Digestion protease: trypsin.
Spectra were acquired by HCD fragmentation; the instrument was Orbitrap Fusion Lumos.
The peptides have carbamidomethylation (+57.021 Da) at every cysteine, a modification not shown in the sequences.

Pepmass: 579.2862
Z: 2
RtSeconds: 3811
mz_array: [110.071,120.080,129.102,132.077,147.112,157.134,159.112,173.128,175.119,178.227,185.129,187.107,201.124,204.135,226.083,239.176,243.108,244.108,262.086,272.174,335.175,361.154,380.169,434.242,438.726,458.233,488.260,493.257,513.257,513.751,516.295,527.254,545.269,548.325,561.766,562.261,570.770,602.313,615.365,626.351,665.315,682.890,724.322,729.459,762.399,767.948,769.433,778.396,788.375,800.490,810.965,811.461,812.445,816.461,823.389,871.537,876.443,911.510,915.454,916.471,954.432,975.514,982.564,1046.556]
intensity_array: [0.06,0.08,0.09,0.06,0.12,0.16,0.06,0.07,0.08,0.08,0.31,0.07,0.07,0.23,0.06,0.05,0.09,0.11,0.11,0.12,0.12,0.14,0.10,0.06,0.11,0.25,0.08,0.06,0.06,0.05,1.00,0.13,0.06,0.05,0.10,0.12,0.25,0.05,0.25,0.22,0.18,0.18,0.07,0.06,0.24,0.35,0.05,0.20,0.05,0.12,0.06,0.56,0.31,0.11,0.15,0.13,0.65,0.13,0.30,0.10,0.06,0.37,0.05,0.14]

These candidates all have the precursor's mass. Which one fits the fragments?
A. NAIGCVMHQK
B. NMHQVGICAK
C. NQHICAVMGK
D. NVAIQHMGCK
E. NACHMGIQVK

NQHICAVMGK, choice C. The counts of b and y ions that match are 1 for A, 1 for B, 14 for C, 1 for D and 2 for E.

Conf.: 90%
What each peak is: immonium H (110.071), y1-H2O (129.102), y1 (147.112), y2-NH3 (187.107), y2 (204.135), b2-NH3 (226.083), b2 (243.108), y3 (335.175), b3 (380.169), y4 (434.242), y8++ (458.233), y5-NH3 (488.260), b4 (493.257), y9-NH3++ (513.751), p-NH3++ (570.770), y6 (665.315), b6 (724.322), y7 (778.396), b7 (823.389), y8 (915.454), b8 (954.432)